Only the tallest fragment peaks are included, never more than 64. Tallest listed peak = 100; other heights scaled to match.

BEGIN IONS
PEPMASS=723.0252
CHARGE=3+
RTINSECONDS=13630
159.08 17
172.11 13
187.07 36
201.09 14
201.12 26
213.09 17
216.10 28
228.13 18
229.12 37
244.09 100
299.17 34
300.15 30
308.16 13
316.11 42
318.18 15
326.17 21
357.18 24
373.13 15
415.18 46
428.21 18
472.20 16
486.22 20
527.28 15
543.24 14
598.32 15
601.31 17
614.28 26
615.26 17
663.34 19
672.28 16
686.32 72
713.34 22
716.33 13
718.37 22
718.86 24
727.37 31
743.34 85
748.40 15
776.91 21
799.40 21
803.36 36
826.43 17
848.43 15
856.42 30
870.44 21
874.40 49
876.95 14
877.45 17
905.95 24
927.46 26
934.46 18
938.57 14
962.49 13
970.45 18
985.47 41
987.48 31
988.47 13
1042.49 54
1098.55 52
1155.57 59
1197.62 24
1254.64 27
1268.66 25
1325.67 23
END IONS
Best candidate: (+57.02)-ADIDAEVQAVIDAIGSSHGGGK - less likely, 35% / ADIDAEVQAVIDAIGSSH(+57.02)GGGK - less likely, 30% / AD(+57.02)IDAEVQAVIDAIGSSHGGGK - less likely, 5%
The peaks do not settle the modification site.
Matched peaks for the leading candidate: y4 at 318.18; y8 at 686.32; y9 at 799.40; y10 at 870.44; y11 at 985.47; y12 at 1098.55; y13 at 1197.62; y14 at 1268.66; y16++ at 748.40; y18++ at 848.43; y19++ at 905.95; y20++ at 962.49; b2 at 244.09; b3 at 357.18; b4 at 472.20; b5 at 543.24; b6 at 672.28; b9 at 970.45; a2 at 216.10; internal VQA at 299.17; internal IDA at 300.15; internal DAE at 316.11; internal DIDA at 415.18; internal AEVQ at 428.21

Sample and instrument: Experimental condition: organism: Synechococcus; treatment: uninfected. Enzyme: trypsin. Spectra from Q Exactive, fragmentation method HCD.